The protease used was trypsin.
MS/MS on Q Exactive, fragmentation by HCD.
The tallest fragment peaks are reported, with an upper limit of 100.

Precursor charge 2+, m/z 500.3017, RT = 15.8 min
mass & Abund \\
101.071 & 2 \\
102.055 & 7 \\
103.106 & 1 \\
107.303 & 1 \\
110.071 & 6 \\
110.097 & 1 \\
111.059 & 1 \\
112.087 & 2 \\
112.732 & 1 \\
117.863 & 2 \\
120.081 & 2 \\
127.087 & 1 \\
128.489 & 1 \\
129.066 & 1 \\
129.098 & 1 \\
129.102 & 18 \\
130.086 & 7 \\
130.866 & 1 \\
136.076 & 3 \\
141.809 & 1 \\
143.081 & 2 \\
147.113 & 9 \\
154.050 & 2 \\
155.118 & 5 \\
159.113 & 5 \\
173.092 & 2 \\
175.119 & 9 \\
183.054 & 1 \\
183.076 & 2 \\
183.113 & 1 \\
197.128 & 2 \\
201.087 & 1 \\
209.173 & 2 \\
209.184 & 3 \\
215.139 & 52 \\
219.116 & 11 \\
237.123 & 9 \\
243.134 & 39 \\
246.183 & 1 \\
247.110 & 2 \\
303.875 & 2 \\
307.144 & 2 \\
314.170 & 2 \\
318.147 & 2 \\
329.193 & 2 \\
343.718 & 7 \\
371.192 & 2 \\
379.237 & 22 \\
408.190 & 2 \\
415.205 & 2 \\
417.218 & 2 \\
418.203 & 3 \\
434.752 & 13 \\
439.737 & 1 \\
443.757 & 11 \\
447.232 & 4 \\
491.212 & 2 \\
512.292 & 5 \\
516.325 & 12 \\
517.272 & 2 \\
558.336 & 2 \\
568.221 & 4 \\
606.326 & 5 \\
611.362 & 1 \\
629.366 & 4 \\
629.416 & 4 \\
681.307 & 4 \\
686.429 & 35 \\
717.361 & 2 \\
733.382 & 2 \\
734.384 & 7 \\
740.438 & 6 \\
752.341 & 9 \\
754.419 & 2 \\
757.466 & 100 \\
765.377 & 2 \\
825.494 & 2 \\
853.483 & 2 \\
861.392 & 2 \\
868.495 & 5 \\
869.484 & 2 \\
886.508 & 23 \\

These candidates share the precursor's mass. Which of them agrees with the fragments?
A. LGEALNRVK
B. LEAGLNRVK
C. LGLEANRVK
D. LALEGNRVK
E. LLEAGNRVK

LEAGLNRVK (B).

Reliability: 0.99
Assignments: 757.466 (y7), 215.139 (a2), 243.134 (b2), 686.429 (y6), 886.508 (y8), 379.237 (y7++), 129.102 (y1-H2O), 434.752 (y8-H2O++), 516.325 (y4), 443.757 (y8++), 147.113 (y1), 102.055 (imm E), 343.718 (y6++), 130.086 (y1-NH3), 740.438 (y7-NH3), 868.495 (y8-H2O), 314.170 (b3), 754.419 (b7), 101.071 (int. AG-CO), 869.484 (y8-NH3), 173.092 (int. EA-CO), 183.076 (int. EA-H2O), 825.494 (a8), 112.087 (imm R-NH3), 371.192 (b4), 853.483 (b8), 129.066 (int. AG), 246.183 (y2), 201.087 (int. EA)
Likely co-fragmented peptide: M[Oxidation]VALC[Carbamidomethyl]TC[Carbamidomethyl]K (2+, m/z 499.73): 247.110 (b2), 307.144 (y2), 318.147 (b3), 408.190 (y3), 568.221 (y4), 681.307 (y5), 752.341 (y6)